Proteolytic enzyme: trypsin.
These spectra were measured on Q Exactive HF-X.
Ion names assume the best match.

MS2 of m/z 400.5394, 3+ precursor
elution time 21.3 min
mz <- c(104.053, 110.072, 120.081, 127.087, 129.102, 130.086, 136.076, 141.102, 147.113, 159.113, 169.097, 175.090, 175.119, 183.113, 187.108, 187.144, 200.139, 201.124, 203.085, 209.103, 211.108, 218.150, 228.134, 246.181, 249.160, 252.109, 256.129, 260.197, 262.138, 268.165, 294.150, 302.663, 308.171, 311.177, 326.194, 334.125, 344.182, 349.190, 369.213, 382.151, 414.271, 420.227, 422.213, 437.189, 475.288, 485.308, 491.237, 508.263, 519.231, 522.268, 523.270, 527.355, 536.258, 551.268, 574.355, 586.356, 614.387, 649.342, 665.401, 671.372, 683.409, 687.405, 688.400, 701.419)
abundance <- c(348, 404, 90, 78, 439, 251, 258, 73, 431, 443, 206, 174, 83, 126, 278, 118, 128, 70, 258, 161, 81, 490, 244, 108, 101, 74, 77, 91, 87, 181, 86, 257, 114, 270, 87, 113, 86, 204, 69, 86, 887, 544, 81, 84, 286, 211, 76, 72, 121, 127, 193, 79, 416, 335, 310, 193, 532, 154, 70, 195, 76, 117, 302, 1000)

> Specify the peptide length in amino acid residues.
11 residues long.

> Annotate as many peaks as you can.
147.113 (y1); 218.150 (y2); 349.190 (y3); 420.227 (y4); 551.268 (y5); 308.171 (b3); 422.213 (b4); 536.258 (b5); 649.342 (b6); 129.102 (y1-H2O); 130.086 (y1-NH3); 200.139 (y2-H2O); 201.124 (y2-NH3); 519.231 (b5-NH3); 508.263 (a5); 334.125 (internal MAM); 437.189 (internal AHNN); 104.053 (imm. M); 110.072 (imm. H)

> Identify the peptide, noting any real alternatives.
{"VAHNNLMAMAK": "99%"}
Likely also present: VSSLPAVK, 2+, precursor 400.75. Ions: 187.108 (b2); 246.181 (y2); 414.271 (y4); 527.355 (y5); 614.387 (y6); 701.419 (y7)